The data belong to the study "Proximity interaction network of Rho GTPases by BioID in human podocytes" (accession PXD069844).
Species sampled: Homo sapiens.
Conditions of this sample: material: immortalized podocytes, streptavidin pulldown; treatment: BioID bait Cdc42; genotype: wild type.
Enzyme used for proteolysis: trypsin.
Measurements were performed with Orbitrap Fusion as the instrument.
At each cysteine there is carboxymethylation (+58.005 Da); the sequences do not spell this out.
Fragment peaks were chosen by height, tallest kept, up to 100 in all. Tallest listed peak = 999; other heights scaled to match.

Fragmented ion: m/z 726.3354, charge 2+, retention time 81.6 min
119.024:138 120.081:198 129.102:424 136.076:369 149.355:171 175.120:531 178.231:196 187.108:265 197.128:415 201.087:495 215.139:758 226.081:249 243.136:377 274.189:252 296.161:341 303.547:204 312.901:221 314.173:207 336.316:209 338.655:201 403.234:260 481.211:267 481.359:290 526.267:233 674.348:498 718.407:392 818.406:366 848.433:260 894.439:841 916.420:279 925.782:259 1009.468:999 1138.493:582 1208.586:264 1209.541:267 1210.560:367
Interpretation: ELAEDGYS[Formyl]GVEVR (prob. 0.85)
Modifications: formylation on S8; Elemental formula: C61H94N16O25; Monoisotopic mass: 1450.6576 Da; Precursor mass error: -0.9 ppm; Matched intensity: 54%; From protein: Small ribosomal subunit protein uS3 (RPS3, P23396); Position in protein: 28-40; Neutral mass: 1450.656 Da; Order taken from the database: E1-L2, G6-Y7, S8-V10
Peak labels:
1009.468 → y9
894.439 → y8
215.139 → a2
1138.493 → y10
175.120 → y1
674.348 → y6
201.087 → int. AE
243.136 → b2
136.076 → imm(Y)
296.161 → b3-H2O
1209.541 → y11
403.234 → y3
274.189 → y2
314.173 → b3